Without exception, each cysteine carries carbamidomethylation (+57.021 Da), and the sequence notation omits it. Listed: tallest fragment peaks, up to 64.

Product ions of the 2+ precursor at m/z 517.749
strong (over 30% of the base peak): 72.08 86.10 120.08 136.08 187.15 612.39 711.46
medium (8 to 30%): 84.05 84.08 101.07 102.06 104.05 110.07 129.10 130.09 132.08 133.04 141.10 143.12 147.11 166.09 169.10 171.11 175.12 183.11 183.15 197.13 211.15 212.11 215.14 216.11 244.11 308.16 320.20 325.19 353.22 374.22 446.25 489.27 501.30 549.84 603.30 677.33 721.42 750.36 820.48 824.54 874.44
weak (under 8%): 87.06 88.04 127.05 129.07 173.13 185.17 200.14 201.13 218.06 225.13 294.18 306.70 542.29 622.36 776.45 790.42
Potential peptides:
1. CGFQFTFK, 75%
Neutral mass: 1033.483 Da
Peak labels:
Imm-Q-NH3	84.05
Imm-K-NH3	84.08
Imm-Q	101.07
Imm-F	120.08
y1-H2O	129.10
y1-NH3	130.09
a1	133.04
y1	147.11
b2	218.06
y2	294.18
y4	542.29
y7	874.44

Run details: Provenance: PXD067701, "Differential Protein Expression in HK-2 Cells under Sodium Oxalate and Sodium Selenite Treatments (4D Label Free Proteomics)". Sample organism: Homo sapiens. Sample details: strain: HK-2; material: cells. Proteins were digested with trypsin. Fragmentation was carried out by HCD, with Q Exactive as the instrument.